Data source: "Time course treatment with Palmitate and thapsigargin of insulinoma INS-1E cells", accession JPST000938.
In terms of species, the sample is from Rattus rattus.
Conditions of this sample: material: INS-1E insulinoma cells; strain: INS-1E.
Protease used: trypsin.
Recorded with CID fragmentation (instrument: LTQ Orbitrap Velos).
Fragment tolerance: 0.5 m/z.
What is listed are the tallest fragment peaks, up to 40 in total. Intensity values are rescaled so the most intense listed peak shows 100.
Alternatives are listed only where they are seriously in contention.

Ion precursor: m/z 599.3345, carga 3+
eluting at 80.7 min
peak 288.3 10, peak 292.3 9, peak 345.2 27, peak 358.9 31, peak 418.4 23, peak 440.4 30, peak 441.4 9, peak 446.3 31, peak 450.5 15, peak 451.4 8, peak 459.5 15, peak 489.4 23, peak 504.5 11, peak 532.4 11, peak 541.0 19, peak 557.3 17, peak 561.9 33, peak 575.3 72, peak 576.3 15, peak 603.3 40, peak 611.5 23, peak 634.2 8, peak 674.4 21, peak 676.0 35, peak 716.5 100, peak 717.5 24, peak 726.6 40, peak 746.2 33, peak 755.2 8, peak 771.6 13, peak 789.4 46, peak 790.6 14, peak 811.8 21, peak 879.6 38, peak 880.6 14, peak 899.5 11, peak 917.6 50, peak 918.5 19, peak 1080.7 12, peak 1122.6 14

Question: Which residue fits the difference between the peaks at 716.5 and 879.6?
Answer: The gap is 163.1, which matches tyrosine (Y), residue mass 163.1.

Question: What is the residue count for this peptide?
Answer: Residue count: 13.

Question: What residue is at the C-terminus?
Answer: Arginine [R].

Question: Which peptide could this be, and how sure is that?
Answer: [iTRAQ8plex]-LANLYQDVETGLR
Estimated confidence: 99%

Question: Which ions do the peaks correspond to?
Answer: 345.2 y3, 446.3 y4, 575.3 y5, 674.4 y6, 789.4 y7, 917.6 y8, 459.5 y8^2, 1080.7 y9, 541.0 y9^2, 418.4 b1, 489.4 b2, 603.3 b3, 716.5 b4, 358.9 b4^2, 879.6 b5, 440.4 b5^2, 504.5 b6^2, 1122.6 b7, 561.9 b7^2, 611.5 b8^2, 676.0 b9^2, 726.6 b10^2, 755.2 b11^2, 811.8 b12^2, 557.3 y5-H2O, 899.5 y8-H2O, 450.5 y8-H2O^2, 746.2 b11-H2O^2, 288.3 y2 or y5^2, 576.3 y5 iso1, 717.5 b4 iso1, 790.6 y7 iso1, 880.6 b5 iso1, 918.5 y8 iso1

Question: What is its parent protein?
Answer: Kinetochore associated 1 (Kntc1, A0A8I6G9X6, Rattus norvegicus), residues 1385 to 1397.

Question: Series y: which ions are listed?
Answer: y3, y4, y5, y6, y7, y8 and y9.

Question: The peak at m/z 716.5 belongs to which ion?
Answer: That peak, m/z 716.5, is b4: the first 4 residues (LANL), charge 1+.

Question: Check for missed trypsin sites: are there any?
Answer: None.